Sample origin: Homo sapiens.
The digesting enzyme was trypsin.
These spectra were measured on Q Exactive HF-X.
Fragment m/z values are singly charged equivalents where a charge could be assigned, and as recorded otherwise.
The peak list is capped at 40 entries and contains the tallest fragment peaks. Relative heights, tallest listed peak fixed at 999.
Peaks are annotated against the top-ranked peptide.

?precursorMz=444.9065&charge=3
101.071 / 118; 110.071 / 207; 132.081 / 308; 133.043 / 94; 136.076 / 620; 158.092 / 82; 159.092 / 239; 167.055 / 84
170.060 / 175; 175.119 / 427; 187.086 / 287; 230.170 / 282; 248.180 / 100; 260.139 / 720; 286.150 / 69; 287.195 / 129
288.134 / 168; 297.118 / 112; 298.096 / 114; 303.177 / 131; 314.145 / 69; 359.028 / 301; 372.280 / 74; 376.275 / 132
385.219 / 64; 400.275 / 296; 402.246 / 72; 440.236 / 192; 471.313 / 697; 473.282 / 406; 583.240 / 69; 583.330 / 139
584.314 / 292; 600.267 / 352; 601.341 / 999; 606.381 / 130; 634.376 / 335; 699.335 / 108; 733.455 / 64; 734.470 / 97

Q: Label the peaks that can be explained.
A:
ion	m/z
b(3)	471.31
imm(Y)	136.08
y(1)	175.12
y(4)	600.27
b(4)	634.38
b(2)	400.28
cleaved tag	230.17
imm(H)	110.07
y(3)	440.24
y(2)	303.18
a(4)	606.38
imm(Q)	101.07
int. C(cam)H	298.10
y(5)	699.34
imm(C(cam))	133.04
y(1)-17	158.09
a(2)	372.28
y(2)-17	286.15
y(4)-17	583.24

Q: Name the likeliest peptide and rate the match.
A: (tmt)-GLAYVC(cam)HQR 99%

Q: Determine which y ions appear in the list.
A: y1, y2, y3, y4 and y5.

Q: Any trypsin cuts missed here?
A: None.

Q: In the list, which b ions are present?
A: b2, b3 and b4.

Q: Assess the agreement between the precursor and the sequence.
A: Using the theoretical m/z of 444.9063, one obtains an error of +0.4 ppm.